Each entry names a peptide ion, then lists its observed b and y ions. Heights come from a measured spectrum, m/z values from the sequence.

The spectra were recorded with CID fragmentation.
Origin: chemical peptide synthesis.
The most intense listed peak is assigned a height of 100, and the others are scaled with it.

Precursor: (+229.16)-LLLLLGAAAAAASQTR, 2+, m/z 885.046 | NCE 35
343.2543 27 b1+
456.3383 47 b2+
459.2436 1 y10++
491.2572 4 y4+
562.2944 5 y5+
569.4224 73 b3+
633.3315 7 y6+
657.3804 6 y14++
682.5065 100 b4+
704.3686 11 y7+
775.4057 17 y8+
795.5905 70 b5+
846.4428 20 y9+
852.6120 17 b6+
917.4799 14 y10+
923.6491 15 b7+
974.5014 75 y11+
994.6862 14 b8+
1065.7234 12 b9+
1087.5854 44 y12+
1136.7605 6 b10+
1200.6696 30 y13+
1207.7976 4 b11+
1278.8347 3 b12+
1313.7535 18 y14+
1426.8376 14 y15+

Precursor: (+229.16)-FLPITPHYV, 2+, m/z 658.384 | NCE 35
281.1496 2 y2+
377.2386 2 b1+
418.2085 6 y3+
490.3227 12 b2+
515.2612 29 y4+
518.3130 100 b7++
587.3754 6 b3+
599.8447 61 b8++
616.3090 3 y5+
700.4595 12 b4+
801.5072 75 b5+
826.4457 4 y7+
898.5599 2 b6+
939.5298 1 y8+
1035.6189 5 b7+

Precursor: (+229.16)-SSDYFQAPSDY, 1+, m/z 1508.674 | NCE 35
481.1929 1 y4+
519.2612 22 b3+
682.3245 13 b4+
829.3929 22 b5+
957.4515 74 b6+
1028.4886 100 b7+
1125.5414 2 b8+
1212.5735 4 b9+
1327.6003 61 b10+

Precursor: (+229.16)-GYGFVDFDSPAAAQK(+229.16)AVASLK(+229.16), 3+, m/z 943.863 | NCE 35
376.2757 17 y1+
450.2550 7 b2+
489.3598 8 y2+
507.2765 7 b3+
576.3918 17 y3+
587.8998 11 y7++
647.4290 36 y4+
651.9291 9 y8++
654.3448 17 b4+
687.4477 20 y9++
722.9662 12 y10++
746.4974 17 y5+
753.4133 23 b5+
758.4848 3 y11++
807.0112 12 y12++
817.5345 25 y6+
850.5272 60 y13++
868.4402 69 b6+
908.0406 15 y14++
981.5748 83 y15++
1007.0277 24 b15++
1015.5087 5 b7+
1039.0884 29 y16++
1042.5463 33 b16++
1088.6226 12 y17++
1092.0804 36 b17++
1127.5990 19 b18++
1130.5356 100 b8+
1162.1567 9 y18++
1171.1151 15 b19++
1174.7924 8 y7+
1190.6675 16 y19++
1217.5676 20 b9+
1227.6571 7 b20++
1272.1991 11 y20++
1302.8510 4 y8+
1373.8881 7 y9+
1385.6575 5 b11+
1444.9252 1 y10+
1456.6946 9 b12+
1527.7317 3 b13+
1655.7903 4 b14+
1700.0471 3 y13+

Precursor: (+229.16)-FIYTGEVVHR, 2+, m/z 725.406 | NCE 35
312.1779 6 y2+
348.6930 24 y6++
377.2386 69 b1+
411.2463 6 y3+
480.7485 1 y8++
490.3227 50 b2+
510.3147 54 y4+
537.2905 1 y9++
638.3504 16 b9++
639.3573 7 y5+
653.3860 35 b3+
696.3787 50 y6+
754.4337 21 b4+
797.4265 45 y7+
811.4551 10 b5+
940.4977 72 b6+
960.4897 100 y8+
1039.5662 46 b7+
1073.5739 78 y9+
1138.6345 78 b8+
1275.6935 43 b9+

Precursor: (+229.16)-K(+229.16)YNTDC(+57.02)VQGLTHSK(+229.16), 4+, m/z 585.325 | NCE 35
272.1710 4 y5+++
294.2177 3 b1++
300.6870 33 y3++
333.8643 2 y7+++
351.2108 17 y4++
375.7494 1 b2++
376.2757 32 y1+
407.7528 5 y5++
432.7708 6 b3++
436.2636 8 y6++
458.5730 1 y10+++
463.3078 100 y2+
483.2946 5 b4++
492.2556 4 y11+++
500.2929 5 y7++
530.2699 1 y12+++
540.8081 42 b5++
549.8271 5 y8++
600.3667 42 y3+
620.8234 53 b6++
625.9977 20 b12+++
629.8424 9 y9++
655.0084 29 b13+++
670.3577 40 b7++
687.3559 4 y10++
701.4144 30 y4+
734.3870 52 b8++
737.8797 4 y11++
750.4915 1 b2+
762.8977 72 b9++
794.9012 2 y12++
814.4984 2 y5+
819.4397 56 b10++
869.9636 27 b11++
871.5199 7 y6+
999.5784 1 y7+
1080.6090 2 b5+
1339.7080 1 b7+

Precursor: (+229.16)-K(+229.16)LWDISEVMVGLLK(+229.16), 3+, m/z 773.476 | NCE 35
376.2757 33 y1+
443.7994 2 b3++
489.3598 35 y2+
501.3128 27 b4++
557.8549 10 b5++
559.3463 1 y8++
587.4281 5 b1+
601.3709 9 b6++
602.4438 17 y3+
659.4653 74 y4+
665.8922 54 b7++
700.5121 5 b2+
715.4264 100 b8++
716.9178 12 y11++
758.5338 30 y5+
780.9467 51 b9++
830.4808 79 b10++
858.9916 64 b11++
889.5742 20 y6+
915.5336 51 b12++
972.0756 30 b13++
988.6426 6 y7+
1001.6184 2 b4+
1114.7025 1 b5+
1117.6852 2 y8+
1204.7173 3 y9+
1317.8013 5 y10+
1330.7771 2 b7+
1429.8456 1 b8+

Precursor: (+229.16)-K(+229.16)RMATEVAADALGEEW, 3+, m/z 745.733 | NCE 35
334.1397 3 y2+
473.3070 2 b4++
520.2038 3 y4+
587.4281 8 b1+
588.3522 13 b6++
633.2878 4 y5+
637.8864 5 b7++
673.4050 6 b8++
704.3250 6 y6+
708.9235 7 b9++
766.4370 33 b10++
801.9555 41 b11++
819.3519 1 y7+
858.4976 47 b12++
887.0083 19 b13++
951.5296 51 b14++
961.4261 1 y9+
1016.0509 100 b15++

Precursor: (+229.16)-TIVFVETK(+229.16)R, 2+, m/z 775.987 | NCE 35
331.2179 56 b1+
381.7372 1 y4++
431.2714 1 y5++
444.3019 78 b2+
504.8056 3 y6++
532.3768 10 y2+
543.3704 84 b3+
554.3398 6 y7++
610.8818 10 y8++
633.4245 82 y3+
688.9313 74 b8++
690.4388 78 b4+
762.4671 32 y4+
789.5072 30 b5+
861.5355 43 y5+
918.5498 64 b6+
1008.6039 100 y6+
1019.5975 7 b7+
1107.6724 80 y7+
1220.7565 48 y8+
1376.8553 32 b8+

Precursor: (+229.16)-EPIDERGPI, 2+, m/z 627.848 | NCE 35
229.1547 4 y2+
286.1761 5 y3+
343.6770 2 y6++
359.2128 23 b1+
442.2773 9 y4+
456.2656 2 b2+
485.2638 19 b6++
513.7745 8 b7++
562.3009 9 b8++
569.3496 5 b3+
571.3198 100 y5+
684.3766 91 b4+
686.3468 3 y6+
813.4192 8 b5+
896.4836 34 y8+
1026.5417 1 b7+

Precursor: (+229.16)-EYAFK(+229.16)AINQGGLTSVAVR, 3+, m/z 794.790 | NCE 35
345.2245 7 y3+
359.2128 19 b1+
444.2929 7 y4+
494.2827 7 y10++
522.2761 19 b2+
531.3250 12 y5+
549.3234 79 b5++
584.8420 65 b6++
593.3132 23 b3+
632.3726 21 y6+
641.3840 100 b7++
698.4055 77 b8++
740.3817 19 b4+
745.4567 14 y7+
762.4348 84 b9++
802.4781 12 y8+
819.4562 49 b11++
821.9937 21 y14++
859.4996 51 y9+
875.9982 42 b12++
895.5280 30 y15++
926.5221 23 b13++
931.0465 35 y16++
970.0381 16 b14++
987.5582 28 y10+
1012.5781 72 y17++
1019.5723 19 b15++
1055.0908 51 b16++
1097.6395 9 b5+
1101.6011 63 y11+
1104.6251 77 b17++
1168.6766 5 b6+
1214.6852 19 y12+
1281.7607 7 b7+
1285.7223 16 y13+
1395.8037 2 b8+

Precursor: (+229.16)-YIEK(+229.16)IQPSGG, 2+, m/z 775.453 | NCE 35
317.1456 5 y4+
393.2336 5 b1+
445.2041 1 y5+
506.3176 4 b2+
553.3547 18 b5++
617.3840 100 b6++
635.3602 5 b3+
665.9104 3 b7++
709.4264 14 b8++
737.9371 10 b9++
915.5461 5 y7+
992.6181 5 b4+
1044.5887 5 y8+
1105.7021 8 b5+
1157.6727 6 y9+
1233.7607 16 b6+

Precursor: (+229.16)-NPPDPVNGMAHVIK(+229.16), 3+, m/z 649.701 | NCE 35
294.7177 4 y3++
344.2131 30 b1+
363.2472 14 y4++
376.2757 30 y1+
398.7657 6 y5++
441.2659 3 b2+
464.2860 2 y6++
489.3598 100 y2+
492.7967 8 y7++
538.3187 2 b3+
549.8182 11 y8++
588.4282 48 y3+
599.3524 5 y9++
653.3456 11 b4+
680.3375 66 b11++
705.3923 1 y11++
725.4871 29 y4+
729.8717 58 b12++
750.3984 3 b5+
753.9186 3 y12++
786.4137 15 b13++
796.5242 17 y5+
802.4450 42 y13++
849.4668 7 b6+
927.5647 2 y6+
963.5097 4 b7+
984.5862 3 y7+
1020.5312 4 b8+
1098.6292 2 y8+
1151.5717 4 b9+
1222.6088 17 b10+